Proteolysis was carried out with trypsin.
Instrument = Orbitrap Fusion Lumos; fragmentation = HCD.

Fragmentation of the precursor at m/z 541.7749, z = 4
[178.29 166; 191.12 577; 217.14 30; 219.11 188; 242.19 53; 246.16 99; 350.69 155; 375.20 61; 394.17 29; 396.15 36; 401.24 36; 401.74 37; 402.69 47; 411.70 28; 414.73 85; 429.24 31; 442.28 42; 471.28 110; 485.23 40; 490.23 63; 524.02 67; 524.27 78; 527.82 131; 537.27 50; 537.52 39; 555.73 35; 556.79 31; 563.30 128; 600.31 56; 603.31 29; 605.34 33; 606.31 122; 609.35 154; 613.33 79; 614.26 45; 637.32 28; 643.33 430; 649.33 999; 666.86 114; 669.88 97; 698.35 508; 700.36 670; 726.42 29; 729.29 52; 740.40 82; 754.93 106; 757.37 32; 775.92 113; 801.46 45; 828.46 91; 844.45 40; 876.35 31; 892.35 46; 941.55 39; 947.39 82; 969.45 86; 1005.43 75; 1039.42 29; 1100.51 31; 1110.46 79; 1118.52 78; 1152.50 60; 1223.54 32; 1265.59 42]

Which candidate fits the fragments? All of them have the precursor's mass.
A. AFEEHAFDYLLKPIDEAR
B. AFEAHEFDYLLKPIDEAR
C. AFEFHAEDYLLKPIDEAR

Select A (AFEEHAFDYLLKPIDEAR). Matched b and y ions by option: 26 for A, 22 for B and 21 for C.

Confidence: almost certain, 99%
Annotated peaks: a2 191.12, b2 219.11, int LK 242.19, y2 246.16, y6++ 350.69, y3 375.20, int EEH 396.15, y7++ 414.73, y8++ 471.28, y4 490.23, y17++++ 524.02, y17++++ isotope 524.27, y9++ 527.82, parent-H2O++++ 537.27, parent-NH3++++ 537.52, b9++ 555.73, y14+++ 563.30, y5 603.31, y15+++ 606.31, y10++ 609.35, b5 614.26, y16+++ 649.33, y11++ 666.86, y17+++ 698.35, y6 700.36, y12++ 740.40, y13++ 775.92, y7 828.46, y14++ 844.45, y8 941.55, b8 947.39, b9 1110.46, b10 1223.54